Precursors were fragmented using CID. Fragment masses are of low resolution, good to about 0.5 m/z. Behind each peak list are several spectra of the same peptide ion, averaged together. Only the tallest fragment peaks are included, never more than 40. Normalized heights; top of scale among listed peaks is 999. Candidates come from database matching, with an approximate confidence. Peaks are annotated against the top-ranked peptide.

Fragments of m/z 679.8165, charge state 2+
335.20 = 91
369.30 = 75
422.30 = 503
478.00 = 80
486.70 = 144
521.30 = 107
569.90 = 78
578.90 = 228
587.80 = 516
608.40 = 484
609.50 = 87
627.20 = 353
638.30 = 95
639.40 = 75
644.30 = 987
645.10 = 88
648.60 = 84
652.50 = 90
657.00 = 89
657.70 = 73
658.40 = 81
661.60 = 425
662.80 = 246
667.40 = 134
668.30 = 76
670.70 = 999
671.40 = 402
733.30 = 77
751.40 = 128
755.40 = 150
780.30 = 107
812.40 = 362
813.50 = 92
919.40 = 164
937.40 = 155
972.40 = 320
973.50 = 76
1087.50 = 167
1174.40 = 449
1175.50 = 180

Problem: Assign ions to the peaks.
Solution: 335.20 is y3; 422.30 is y4; 486.70 is y9++; 521.30 is y5; 578.90 is y11-H2O++; 587.80 is y11++; 608.40 is y6; 609.50 is y6 iso1; 644.30 is y12++; 670.70 is precursor-H2O++; 733.30 is b7-H2O; 751.40 is b7; 755.40 is y7; 812.40 is y8; 813.50 is y8 iso1; 919.40 is b9-H2O; 937.40 is b9; 972.40 is y9; 973.50 is y9 iso1; 1087.50 is y10; 1174.40 is y11; 1175.50 is y11 iso1

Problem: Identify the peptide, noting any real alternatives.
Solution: ALSDC(+57.02)GFSVSTSK
Conf.: very high
Close rivals: none close